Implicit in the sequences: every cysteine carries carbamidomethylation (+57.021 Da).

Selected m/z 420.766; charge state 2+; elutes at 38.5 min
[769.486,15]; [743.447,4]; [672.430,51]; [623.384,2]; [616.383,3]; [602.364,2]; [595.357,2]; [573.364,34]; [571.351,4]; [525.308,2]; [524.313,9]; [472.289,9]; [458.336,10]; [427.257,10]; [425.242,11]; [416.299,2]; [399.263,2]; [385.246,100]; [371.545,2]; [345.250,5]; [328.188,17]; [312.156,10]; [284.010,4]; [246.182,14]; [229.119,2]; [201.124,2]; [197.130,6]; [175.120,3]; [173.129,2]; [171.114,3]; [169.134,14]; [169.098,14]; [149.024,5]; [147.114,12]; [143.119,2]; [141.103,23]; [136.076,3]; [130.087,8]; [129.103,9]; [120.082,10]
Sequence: APVDLVVK
Confidence in the match: confident
Chemical formula: C39H69N9O11 | Theoretical neutral mass: 839.5117 Da | Species: Homo sapiens | Stretches of unproven order: none
Fragment ions:
- 147.11: y1
- 246.18: y2
- 345.25: y3
- 458.34: y4
- 573.36: y5
- 672.43: y6
- 769.49: y7
- 385.25: y7^2
- 169.10: b2
- 129.10: y1-H2O
- 130.09: y1-NH3
- 141.10: a2
- 169.13: int. PV-CO
- 197.13: int. PV
- 201.12: int. DL-CO
- 229.12: int. DL
- 312.16: int. PVD
- 328.19: int. VDL
- 425.24: int. PVDL
- 427.26: int. VDLV
- 524.31: int. PVDLV
- 623.38: int. PVDLVV

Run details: The sample comes from Homo sapiens. Fragmentation = HCD.